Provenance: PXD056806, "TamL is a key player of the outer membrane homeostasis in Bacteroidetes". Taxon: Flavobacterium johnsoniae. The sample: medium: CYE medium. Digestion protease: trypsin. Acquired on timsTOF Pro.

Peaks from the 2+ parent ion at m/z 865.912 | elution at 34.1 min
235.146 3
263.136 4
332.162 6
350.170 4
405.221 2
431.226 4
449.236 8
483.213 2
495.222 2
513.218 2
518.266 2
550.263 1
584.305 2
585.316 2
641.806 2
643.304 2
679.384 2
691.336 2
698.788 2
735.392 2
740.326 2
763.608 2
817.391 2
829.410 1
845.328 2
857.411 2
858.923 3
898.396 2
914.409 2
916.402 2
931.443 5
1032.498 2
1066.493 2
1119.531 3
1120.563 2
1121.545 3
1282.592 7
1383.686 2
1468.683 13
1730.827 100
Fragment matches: y8 (931.443); y9 (1032.498); y10 (1119.531); y11 (1282.592); y11++ (641.806); y12++ (691.336); y13 (1468.683); b2 (263.136); b3 (350.170); b4 (449.236); b8 (857.411); b9 (914.409); b3-H2O (332.162); b4-H2O (431.226); a2 (235.146); a8 (829.410); precursor (1730.827)
Candidates, best first:
#1 YVSVYSTGGYTYDKK, 99%
Formula: C80H115N17O26 | Share of listed intensity explained: 78% | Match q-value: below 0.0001